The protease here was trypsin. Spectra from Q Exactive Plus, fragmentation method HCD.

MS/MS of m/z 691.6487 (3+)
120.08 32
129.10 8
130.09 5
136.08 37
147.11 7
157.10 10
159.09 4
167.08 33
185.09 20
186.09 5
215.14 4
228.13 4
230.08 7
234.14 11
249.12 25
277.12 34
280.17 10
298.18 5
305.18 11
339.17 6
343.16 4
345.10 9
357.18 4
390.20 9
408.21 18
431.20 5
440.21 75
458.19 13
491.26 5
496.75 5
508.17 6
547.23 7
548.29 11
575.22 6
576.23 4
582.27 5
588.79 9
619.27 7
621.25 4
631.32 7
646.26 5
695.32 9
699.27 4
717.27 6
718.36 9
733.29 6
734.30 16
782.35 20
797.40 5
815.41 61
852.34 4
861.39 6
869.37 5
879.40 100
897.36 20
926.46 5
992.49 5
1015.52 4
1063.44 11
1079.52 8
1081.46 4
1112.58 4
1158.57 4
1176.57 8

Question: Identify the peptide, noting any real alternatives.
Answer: FELNDDYPSLPSM(ox)GWASK
Estimated confidence: almost certain

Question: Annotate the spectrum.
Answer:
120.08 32 Imm-F
129.10 8 y1-H2O
130.09 5 y1-NH3
136.08 37 Imm-Y
147.11 7 y1
157.10 10 internal PS-CO
159.09 4 Imm-W
167.08 33 internal PS-H2O
185.09 20 internal PS
186.09 5 unassigned
215.14 4 unassigned
228.13 4 internal LN
230.08 7 internal ND
234.14 11 y2
249.12 25 a2
277.12 34 b2
280.17 10 internal PSL-H2O
298.18 5 internal PSL
305.18 11 y3
339.17 6 internal ELN-H2O
343.16 4 internal LND
345.10 9 internal NDD
357.18 4 internal ELN
390.20 9 b3
408.21 18 y8-CH4SO(2+)
431.20 5 y8-H2O(2+)
440.21 75 y8(2+)
458.19 13 internal LNDD
491.26 5 y4
496.75 5 y9(2+)
508.17 6 internal NDDY
547.23 7 unassigned
548.29 11 y5
575.22 6 unassigned
576.23 4 unassigned
582.27 5 unassigned
588.79 9 y11(2+)
619.27 7 b5
621.25 4 unassigned
631.32 7 y6-CH4SO
646.26 5 internal PSM(ox)GWA
695.32 9 y6
699.27 4 unassigned
717.27 6 b6-NH3
718.36 9 unassigned
733.29 6 unassigned
734.30 16 b6
782.35 20 y7
797.40 5 unassigned
815.41 61 y8-CH4SO
852.34 4 unassigned
861.39 6 y8-H2O
869.37 5 a7
879.40 100 y8
897.36 20 b7
926.46 5 unassigned
992.49 5 y9
1015.52 4 y10-CH4SO
1063.44 11 b9-H2O
1079.52 8 y10
1081.46 4 unassigned
1112.58 4 y11-CH4SO
1158.57 4 y11-H2O
1176.57 8 y11

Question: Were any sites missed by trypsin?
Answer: No.